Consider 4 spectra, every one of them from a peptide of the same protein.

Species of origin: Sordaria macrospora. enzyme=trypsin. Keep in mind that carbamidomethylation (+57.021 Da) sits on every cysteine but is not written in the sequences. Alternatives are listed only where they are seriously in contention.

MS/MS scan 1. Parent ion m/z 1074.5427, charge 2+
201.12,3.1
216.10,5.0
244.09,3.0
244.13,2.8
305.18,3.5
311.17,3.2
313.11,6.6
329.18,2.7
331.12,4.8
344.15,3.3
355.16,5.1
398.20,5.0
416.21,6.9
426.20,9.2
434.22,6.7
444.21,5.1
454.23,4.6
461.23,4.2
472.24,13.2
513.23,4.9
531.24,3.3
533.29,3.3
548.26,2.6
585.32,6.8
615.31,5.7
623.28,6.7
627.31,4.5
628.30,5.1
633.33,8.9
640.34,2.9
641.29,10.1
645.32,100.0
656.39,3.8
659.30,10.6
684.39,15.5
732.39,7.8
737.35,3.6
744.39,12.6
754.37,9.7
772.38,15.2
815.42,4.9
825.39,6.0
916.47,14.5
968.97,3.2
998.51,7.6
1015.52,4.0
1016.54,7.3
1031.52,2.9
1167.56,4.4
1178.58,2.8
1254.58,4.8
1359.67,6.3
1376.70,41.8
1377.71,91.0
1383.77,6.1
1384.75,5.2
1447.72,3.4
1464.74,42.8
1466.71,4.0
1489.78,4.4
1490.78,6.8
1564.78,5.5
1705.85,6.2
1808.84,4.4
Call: DGASLSQIPTYVTAVPNGTEK, probability 0.99
Peaks accounted for: internal-SL 201.12; a3 216.10; b3 244.09; internal-VPN 311.17; b4-H2O 313.11; internal-LSQ 329.18; b4 331.12; y4-H2O 416.21; b5-H2O 426.20; y4 434.22; b5 444.21; b6-H2O 513.23; b6 531.24; y5 548.26; y6-H2O 627.31; y6-NH3 628.30; internal-PTYVTA 633.33; y12++ 640.34; b7-H2O 641.29; y6 645.32; b7 659.30; y7 744.39; b8-H2O 754.37; b8 772.38; y8 815.42; y9 916.47; y10-NH3 998.51; y11 1178.58; y13-NH3 1359.67; y13 1376.70; y14 1489.78; y14 13C 1490.78
Another precursor seems to contribute: LVKDEVPISGWVYEVETGK [z=2] - y3 305.18; y5 533.29; b5 585.32; b6 684.39; y7 825.39; y13 1464.74

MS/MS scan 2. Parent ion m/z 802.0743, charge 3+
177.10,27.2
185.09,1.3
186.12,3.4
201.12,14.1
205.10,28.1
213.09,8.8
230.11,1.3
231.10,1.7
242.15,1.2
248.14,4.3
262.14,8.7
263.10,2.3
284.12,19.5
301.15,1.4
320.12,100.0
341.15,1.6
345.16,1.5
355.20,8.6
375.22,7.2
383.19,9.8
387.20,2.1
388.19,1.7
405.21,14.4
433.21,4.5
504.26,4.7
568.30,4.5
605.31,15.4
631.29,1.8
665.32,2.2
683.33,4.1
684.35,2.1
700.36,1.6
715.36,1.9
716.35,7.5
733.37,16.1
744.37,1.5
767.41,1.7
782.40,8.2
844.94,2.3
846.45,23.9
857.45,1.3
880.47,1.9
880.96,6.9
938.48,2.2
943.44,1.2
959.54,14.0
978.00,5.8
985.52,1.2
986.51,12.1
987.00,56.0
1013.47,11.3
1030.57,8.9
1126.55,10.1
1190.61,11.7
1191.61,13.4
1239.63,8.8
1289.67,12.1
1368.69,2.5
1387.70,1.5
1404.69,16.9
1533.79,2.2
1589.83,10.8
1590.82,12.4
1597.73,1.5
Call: GFDIPDAVGKDVCALLQTEIDK, probability 0.99
Peaks accounted for: internal-PD-CO 185.09; internal-GK 186.12; b2 205.10; internal-PD 213.09; internal-QT 230.11; internal-TE 231.10; internal-LQ 242.15; y2 262.14; internal-FD 263.10; internal-PDA 284.12; internal-GKD 301.15; b3 320.12; internal-CAL 345.16; y3 375.22; internal-PDAV 383.19; a4 405.21; b4 433.21; y4 504.26; internal-PDAVGK 568.30; y5 605.31; y6-H2O 715.36; y6-NH3 716.35; y6 733.37; y15++ 844.94; y7 846.45; y16++ 880.47; y8 959.54; y18-NH3++ 978.00; y18++ 986.51; y9 1030.57; y10 1190.61; y10 13C 1191.61; y11 1289.67; y12-NH3 1387.70; y12 1404.69; y14 1589.83; y14 13C 1590.82

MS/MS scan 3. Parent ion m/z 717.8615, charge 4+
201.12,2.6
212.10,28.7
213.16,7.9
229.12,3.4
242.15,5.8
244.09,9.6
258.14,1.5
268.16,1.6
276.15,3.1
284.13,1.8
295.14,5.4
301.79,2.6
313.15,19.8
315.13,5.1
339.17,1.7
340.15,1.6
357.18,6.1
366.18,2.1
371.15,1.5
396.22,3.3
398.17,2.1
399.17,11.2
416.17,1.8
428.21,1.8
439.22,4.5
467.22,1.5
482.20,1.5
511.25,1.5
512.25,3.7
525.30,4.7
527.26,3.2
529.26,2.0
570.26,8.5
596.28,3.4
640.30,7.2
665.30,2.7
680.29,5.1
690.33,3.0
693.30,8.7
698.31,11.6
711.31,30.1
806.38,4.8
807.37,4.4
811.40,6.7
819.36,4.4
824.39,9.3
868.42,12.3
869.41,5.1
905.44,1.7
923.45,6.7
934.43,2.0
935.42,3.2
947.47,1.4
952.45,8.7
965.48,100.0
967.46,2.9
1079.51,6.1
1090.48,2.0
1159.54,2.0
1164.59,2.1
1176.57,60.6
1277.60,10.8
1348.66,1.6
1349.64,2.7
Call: VLPNTPWDIQLDQATPNPGIQMYEK, probability 0.99
Peaks accounted for: internal-DI-CO 201.12; internal-PN 212.10; b2 213.16; internal-DI 229.12; internal-IQ 242.15; internal-DQ 244.09; y2-H2O 258.14; internal-PGI 268.16; y2 276.15; internal-PNT-H2O 295.14; internal-PNT 313.15; internal-DQA 315.13; internal-DIQ 357.18; internal-PNPG 366.18; internal-PGIQ 396.22; internal-PWD 399.17; internal-DQAT 416.17; internal-LDQA 428.21; y3 439.22; internal-PWDI 512.25; b5 525.30; internal-PGIQM 527.26; y4 570.26; internal-PNTPW 596.28; internal-PWDIQ 640.30; y5-H2O 680.29; internal-PGIQMY 690.33; y5 698.31; internal-PNTPWD 711.31; y6 811.40; y7 868.42; b8-H2O 905.44; b8 923.45; y8-H2O 947.47; y8 965.48; y9 1079.51; y10-NH3 1159.54; b10 1164.59; y10 1176.57; y11 1277.60; y12 1348.66

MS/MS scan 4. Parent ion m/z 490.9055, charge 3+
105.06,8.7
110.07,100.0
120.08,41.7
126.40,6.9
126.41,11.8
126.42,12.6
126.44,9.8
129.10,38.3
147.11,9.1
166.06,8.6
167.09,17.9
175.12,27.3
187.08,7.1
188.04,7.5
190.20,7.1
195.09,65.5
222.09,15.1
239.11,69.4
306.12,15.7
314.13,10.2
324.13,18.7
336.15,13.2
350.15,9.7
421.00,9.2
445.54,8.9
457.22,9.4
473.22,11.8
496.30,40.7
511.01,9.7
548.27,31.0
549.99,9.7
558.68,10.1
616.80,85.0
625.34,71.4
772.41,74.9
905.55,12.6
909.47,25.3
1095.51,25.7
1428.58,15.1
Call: THHGEHFEAHIR, probability 0.99
Peaks accounted for: imm H 110.07; imm F 120.08; internal-HG-CO 167.09; y1 175.12; internal-HG 195.09; b2 239.11; internal-HGE-H2O 306.12; internal-HGE 324.13; b6++ 350.15; y4 496.30; y9++ 548.27; y10++ 616.80; y5 625.34; y6 772.41; y7 909.47

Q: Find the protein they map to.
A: glucokinase (SMACR_01265, A0A8S8ZXR2).

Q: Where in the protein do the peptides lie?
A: DGASLSQIPTYVTAVPNGTEK (240-260), THHGEHFEAHIR (322-333), GFDIPDAVGKDVCALLQTEIDK (376-397), VLPNTPWDIQLDQATPNPGIQMYEK (479-503).

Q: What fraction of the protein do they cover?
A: The covered part amounts to 80 of 735 residues (11%).